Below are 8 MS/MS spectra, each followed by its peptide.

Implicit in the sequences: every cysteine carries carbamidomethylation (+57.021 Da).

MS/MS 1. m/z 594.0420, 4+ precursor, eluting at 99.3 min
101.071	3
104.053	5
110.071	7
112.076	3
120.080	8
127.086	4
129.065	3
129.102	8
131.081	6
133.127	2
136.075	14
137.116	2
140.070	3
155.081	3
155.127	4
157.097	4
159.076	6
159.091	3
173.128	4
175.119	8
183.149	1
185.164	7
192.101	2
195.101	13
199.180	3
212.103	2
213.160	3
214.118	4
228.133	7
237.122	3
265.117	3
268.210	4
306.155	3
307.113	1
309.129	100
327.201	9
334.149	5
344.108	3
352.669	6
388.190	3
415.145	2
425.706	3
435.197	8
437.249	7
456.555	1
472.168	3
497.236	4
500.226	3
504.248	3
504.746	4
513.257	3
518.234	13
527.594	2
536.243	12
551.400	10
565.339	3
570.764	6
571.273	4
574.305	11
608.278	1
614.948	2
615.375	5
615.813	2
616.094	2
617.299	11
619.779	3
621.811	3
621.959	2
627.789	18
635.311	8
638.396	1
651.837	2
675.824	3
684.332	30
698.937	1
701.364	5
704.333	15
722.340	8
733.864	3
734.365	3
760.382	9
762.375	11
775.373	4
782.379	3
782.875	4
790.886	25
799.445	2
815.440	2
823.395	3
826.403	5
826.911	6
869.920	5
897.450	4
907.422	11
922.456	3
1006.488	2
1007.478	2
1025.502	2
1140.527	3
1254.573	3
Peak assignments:
mz,ion
101.071,imm Q
110.071,imm H
112.076,a1
129.065,int AG
129.102,int GV-28
131.081,int SA-28
136.075,imm Y
140.070,b1
157.097,int GV
159.076,int SA
159.091,imm W
175.119,y1
185.164,int VL-28
213.160,int VL
214.118,int GGV
228.133,int LN
306.155,a3
327.201,int VLN
334.149,b3
352.669,b7-18^2
388.190,b8-18^2
425.706,b9^2
435.197,b4
437.249,y3
456.555,y10^3
504.746,y7-17^2
513.257,y7^2
518.234,b5-18
527.594,y13^3
536.243,b5
570.764,y8^2
574.305,y4
617.299,b6-18
627.789,y9^2
635.311,b6
684.332,y10^2
704.333,b7-18
722.340,b7
733.864,y11^2
734.365,y11^2 isotope
760.382,y5
762.375,y12^2
775.373,b8-18
782.379,y13-17^2
782.875,y13-17^2 isotope
790.886,y13^2
826.403,y14^2
826.911,y14^2 isotope
869.920,y15^2
897.450,y6
907.422,b10
1006.488,b11
1025.502,y7
1140.527,y8
1254.573,y9
Interpretation: (ac)-PGHTTVSAGGVLNDQHWHYVR
Estimated confidence: near certain, 99%
Modified residues: acetylation on the N-terminus | Species: Homo sapiens

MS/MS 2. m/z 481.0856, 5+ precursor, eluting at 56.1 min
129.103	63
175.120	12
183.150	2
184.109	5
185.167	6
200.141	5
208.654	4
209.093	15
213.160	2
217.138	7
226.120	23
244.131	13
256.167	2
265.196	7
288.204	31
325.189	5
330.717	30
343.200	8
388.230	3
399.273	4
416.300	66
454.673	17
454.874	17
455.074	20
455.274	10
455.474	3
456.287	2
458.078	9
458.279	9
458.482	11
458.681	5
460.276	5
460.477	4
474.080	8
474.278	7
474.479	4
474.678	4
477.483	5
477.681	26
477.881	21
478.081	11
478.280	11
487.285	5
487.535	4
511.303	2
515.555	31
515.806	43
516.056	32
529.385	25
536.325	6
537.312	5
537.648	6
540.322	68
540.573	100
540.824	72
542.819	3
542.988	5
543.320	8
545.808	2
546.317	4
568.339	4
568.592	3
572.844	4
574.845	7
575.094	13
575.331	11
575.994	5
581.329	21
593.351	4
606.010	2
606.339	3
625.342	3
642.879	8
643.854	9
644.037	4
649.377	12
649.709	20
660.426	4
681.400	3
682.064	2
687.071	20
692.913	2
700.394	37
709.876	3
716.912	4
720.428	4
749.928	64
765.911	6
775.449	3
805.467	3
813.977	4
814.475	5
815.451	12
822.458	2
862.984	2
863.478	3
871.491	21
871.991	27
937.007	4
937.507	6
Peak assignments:
mz,ion
175.120,y1
200.141,y3-17^2
208.654,y3^2
226.120,b2-18
244.131,b2
265.196,y4^2
288.204,y2
325.189,b3-18
330.717,y5^2
343.200,b3
388.230,y6^2
399.273,y3-17
416.300,y3
456.287,b4
458.078,y19^5
458.279,y19^5 isotope
458.482,y19^5 2nd isotope
458.681,y19^5 3rd isotope
477.483,precursor-18^5
477.681,precursor-17^5
477.881,precursor-17^5 isotope
478.081,precursor-17^5 2nd isotope
478.280,precursor-17^5 3rd isotope
529.385,y4
542.988,b14^3
543.320,b14^3 isotope
545.808,y9^2
581.329,b15^3
649.377,y16^3
649.709,y16^3 isotope
660.426,y5
687.071,y17^3
716.912,y12^2
775.449,y6
805.467,b14-17^2
813.977,b14^2
814.475,b14^2 isotope
862.984,b15-17^2
863.478,b15-17^2 isotope
871.491,b15^2
871.991,b15^2 isotope
937.007,b16^2
937.507,b16^2 isotope
Interpretation: DKVLIRIMVSRSEVDMLKIR
Estimated confidence: near certain, 99%
Modified residues: none

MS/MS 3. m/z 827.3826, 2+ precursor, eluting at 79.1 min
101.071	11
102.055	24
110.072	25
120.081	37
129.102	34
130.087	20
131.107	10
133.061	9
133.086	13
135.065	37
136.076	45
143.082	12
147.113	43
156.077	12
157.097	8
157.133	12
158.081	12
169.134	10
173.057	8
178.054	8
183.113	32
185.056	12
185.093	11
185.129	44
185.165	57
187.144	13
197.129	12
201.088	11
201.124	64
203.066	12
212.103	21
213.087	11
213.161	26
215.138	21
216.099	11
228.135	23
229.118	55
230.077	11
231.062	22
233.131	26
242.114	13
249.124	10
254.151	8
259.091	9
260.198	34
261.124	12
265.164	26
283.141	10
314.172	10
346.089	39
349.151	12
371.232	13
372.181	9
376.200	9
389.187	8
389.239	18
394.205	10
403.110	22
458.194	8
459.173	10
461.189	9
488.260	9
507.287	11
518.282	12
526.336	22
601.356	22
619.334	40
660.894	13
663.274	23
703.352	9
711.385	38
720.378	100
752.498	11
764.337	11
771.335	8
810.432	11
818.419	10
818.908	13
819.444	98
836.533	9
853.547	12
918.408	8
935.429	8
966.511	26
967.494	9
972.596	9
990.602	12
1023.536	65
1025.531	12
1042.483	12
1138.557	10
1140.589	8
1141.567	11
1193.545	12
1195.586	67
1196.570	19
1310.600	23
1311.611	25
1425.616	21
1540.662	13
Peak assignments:
mz,ion
102.055,imm E
120.081,imm F
129.102,y1-18
130.087,y1-17
147.113,y1
201.124,a2
229.118,b2
230.077,int GDG
260.198,y2
346.089,int DN(deam)D
371.232,y3-18
389.239,y3
403.110,int DN(deam)DG
459.173,b4
461.189,int TTEE
518.282,y4
619.334,y5
703.352,y6-17
720.378,y6
819.444,y7
966.511,y8
1023.536,y9
1138.557,y10
1195.586,y11
1310.600,y12
1311.611,y12 isotope
1540.662,y14
Interpretation: IDN(deam)DGDGFVTTEELK
Estimated confidence: very likely, 85%
Runners-up: IDNDGDGFVTTEELK as its M+1 isotope, long shot, 5%
A deamidated peptide is hard to tell from a heavier isotope of the unmodified one.
Modified residues: deamidation on N3 | Species: Homo sapiens

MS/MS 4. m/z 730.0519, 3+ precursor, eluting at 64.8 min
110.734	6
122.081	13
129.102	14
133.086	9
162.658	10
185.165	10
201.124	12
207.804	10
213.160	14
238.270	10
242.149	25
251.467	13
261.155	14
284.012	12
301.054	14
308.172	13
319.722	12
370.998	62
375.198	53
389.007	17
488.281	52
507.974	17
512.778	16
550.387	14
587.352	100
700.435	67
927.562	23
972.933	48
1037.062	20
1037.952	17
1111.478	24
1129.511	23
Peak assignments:
mz,ion
129.102,y1-18
185.165,int IV-28
213.160,int IV
242.149,b3
261.155,y2
375.198,y3
488.281,y4
587.352,y5
700.435,y6
927.562,y8
Interpretation: GALMDSQQASGTIVQIVINNK as its M+1 isotope
Estimated confidence: very likely, 85%
Modified residues: none | Species: Homo sapiens

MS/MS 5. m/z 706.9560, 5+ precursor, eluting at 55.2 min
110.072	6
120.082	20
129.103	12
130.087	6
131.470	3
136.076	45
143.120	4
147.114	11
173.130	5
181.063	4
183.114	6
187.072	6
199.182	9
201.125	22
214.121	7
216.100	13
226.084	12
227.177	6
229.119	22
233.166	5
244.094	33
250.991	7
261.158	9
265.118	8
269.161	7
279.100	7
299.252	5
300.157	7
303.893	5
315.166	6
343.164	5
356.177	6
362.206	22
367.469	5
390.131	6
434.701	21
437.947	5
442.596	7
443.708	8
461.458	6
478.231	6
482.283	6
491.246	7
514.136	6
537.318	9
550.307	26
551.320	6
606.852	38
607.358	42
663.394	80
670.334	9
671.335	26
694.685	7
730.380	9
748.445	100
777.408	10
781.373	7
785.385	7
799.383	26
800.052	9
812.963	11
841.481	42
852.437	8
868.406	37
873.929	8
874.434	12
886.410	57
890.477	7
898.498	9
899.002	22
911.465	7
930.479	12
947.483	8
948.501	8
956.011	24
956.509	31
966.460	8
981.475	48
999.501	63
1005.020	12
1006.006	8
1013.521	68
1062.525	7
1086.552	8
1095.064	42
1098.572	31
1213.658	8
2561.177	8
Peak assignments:
mz,ion
110.072,imm H
120.082,imm F
129.103,y1-18
130.087,y1-17
136.076,imm Y
147.114,y1
173.130,int SL-28
183.114,int SL-18
187.072,int GE
199.182,int II-28
201.125,int SL
214.121,int NV
216.100,int TN
226.084,int NE-18
227.177,int II
229.119,int VE
244.094,int NE
261.158,y2
279.100,int YD
300.157,int EGI
315.166,int TNV
343.164,int NVE
356.177,b3
362.206,y3
434.701,b8-18^2
442.596,y11^3
443.708,b8^2
491.246,b9-18^2
550.307,y9^2
606.852,y10^2
607.358,y10^2 isotope
663.394,y11^2
670.334,b6
671.335,b12^2
730.380,y19^3
748.445,y13^2
781.373,b7-18
799.383,b7
812.963,y14^2
841.481,y15^2
868.406,b8-18
886.410,b8
898.498,y16^2
899.002,y16^2 isotope
947.483,y17-17^2
956.011,y17^2
956.509,y17^2 isotope
981.475,b9-18
999.501,b9
1005.020,y18-17^2
1013.521,y18^2
1086.552,y19-17^2
1095.064,y19^2
1098.572,b10
2561.177,b23-17
Interpretation: FAHTNVESLVNEYDDNGEGIILFRPSHLTNK as its M+1 isotope
Estimated confidence: very likely, 90%
Modified residues: none | Species: Homo sapiens

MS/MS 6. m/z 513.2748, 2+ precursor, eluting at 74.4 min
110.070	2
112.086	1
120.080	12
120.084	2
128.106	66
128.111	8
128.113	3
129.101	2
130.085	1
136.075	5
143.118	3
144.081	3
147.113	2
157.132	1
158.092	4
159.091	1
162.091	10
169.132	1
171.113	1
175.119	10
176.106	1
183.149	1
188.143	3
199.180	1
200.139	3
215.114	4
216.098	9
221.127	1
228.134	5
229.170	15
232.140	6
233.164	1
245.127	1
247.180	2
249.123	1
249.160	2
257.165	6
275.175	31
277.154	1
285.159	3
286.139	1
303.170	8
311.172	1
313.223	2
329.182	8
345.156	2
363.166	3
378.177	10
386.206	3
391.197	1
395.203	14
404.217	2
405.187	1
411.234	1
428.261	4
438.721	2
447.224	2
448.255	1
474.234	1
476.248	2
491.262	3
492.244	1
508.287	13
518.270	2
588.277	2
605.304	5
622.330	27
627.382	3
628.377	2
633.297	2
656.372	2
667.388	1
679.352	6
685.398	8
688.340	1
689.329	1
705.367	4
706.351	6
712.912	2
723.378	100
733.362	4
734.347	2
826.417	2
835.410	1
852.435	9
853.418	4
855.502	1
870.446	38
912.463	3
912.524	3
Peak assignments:
mz,ion
112.086,imm R-17
120.080,imm F
128.106,a1
136.075,imm Y
158.092,y1-17
175.119,y1
200.139,int NL-28
215.114,y2-17
216.098,int TN
221.127,int FT-28
228.134,int NL
232.140,y2
249.123,int FT
249.160,int LY-28
275.175,a2
277.154,int LY
285.159,b2-18
303.170,b2
311.172,int TNL-18
329.182,int TNL
345.156,int FTN-18
363.166,int FTN
378.177,y3-17
386.206,b3-18
391.197,int NLY
395.203,y3
404.217,b3
476.248,int FTNL
491.262,y4-17
492.244,int TNLY
508.287,y4
605.304,y5-17
622.330,y5
705.367,y6-18
706.351,y6-17
723.378,y6
852.435,y7-18
853.418,y7-17
870.446,y7
Interpretation: (ac)-IFTNLYGR
Estimated confidence: near certain, 99%
Modified residues: acetylation on the N-terminus | Species: Homo sapiens

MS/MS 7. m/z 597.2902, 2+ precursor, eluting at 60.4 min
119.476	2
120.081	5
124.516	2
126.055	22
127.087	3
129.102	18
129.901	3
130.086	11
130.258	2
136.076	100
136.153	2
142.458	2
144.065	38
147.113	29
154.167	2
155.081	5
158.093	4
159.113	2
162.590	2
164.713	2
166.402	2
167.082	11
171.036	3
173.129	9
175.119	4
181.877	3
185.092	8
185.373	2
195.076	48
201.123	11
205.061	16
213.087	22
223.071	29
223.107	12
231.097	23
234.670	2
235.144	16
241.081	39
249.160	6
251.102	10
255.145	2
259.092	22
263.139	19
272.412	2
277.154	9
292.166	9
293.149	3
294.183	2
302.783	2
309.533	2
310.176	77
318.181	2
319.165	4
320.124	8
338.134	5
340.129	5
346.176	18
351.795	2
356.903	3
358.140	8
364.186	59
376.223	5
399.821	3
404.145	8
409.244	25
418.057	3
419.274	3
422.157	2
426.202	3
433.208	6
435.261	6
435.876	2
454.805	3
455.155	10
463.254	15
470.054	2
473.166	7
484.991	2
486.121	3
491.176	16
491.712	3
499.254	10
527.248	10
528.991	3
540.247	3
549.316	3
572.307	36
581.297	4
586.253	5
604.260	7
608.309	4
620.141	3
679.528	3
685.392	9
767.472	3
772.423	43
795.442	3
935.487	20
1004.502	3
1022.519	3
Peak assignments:
mz,ion
129.102,y1-18
130.086,y1-17
136.076,imm Y
144.065,a1
147.113,y1
173.129,int SI-28
201.123,int SI
223.107,int SY-28
231.097,a2
235.144,int YV-28
241.081,b2-18
249.160,int IY-28
251.102,int SY
259.092,b2
263.139,int YV
277.154,int IY
292.166,y2-18
293.149,y2-17
310.176,y2
320.124,int SYS-18
338.134,int SYS
346.176,int YSI-18
364.186,int YSI
376.223,int IYV
404.145,b3-18
409.244,y3
422.157,b3
426.202,int YVY
463.254,int SIYV
491.176,b4-18
527.248,int YSIY
572.307,y4
604.260,b5-18
685.392,y5
772.423,y6
935.487,y7
1004.502,y8-18
1022.519,y8
Interpretation: (ac)-ESYSIYVYK
Estimated confidence: near certain, 99%
Modified residues: acetylation on the N-terminus

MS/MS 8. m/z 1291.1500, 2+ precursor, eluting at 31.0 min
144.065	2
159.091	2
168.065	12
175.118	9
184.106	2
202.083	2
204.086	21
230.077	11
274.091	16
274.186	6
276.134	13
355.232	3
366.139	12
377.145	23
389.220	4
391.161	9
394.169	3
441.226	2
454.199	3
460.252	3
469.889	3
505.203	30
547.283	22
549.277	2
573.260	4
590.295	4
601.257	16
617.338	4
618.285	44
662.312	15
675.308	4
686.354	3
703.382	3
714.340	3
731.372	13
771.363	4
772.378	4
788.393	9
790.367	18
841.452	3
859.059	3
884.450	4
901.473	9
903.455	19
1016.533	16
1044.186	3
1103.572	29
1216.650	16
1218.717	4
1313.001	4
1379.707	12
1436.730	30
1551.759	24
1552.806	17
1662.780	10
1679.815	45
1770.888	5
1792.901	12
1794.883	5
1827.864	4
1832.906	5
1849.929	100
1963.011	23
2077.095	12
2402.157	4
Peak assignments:
mz,ion
175.118,y1
202.083,a2
230.077,b2
274.186,y2
276.134,int FQ
355.232,int QLI
377.145,b3
389.220,int FQL
391.161,int DFQ
460.252,y4
505.203,b4
547.283,y5
590.295,a5
601.257,b5-17
618.285,b5
662.312,y6
714.340,b6-17
731.372,b6
771.363,b7-17
788.393,b7
790.367,y7
884.450,b8-17
901.473,b8
903.455,y8
1016.533,y9
1103.572,y10
1216.650,y11
1379.707,y12
1436.730,y13
1551.759,y14
1662.780,y15-17
1679.815,y15
1792.901,y16
1832.906,y17-17
1849.929,y17
1963.011,y18
Interpretation: NDFQLIGIQDGYLSLLQDSGEVR as its M+1 isotope
Estimated confidence: very likely, 90%
Modified residues: none | Species: Homo sapiens

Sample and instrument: The analysed material came from Homo sapiens. Digestion: trypsin. Fragmentation technique: HCD.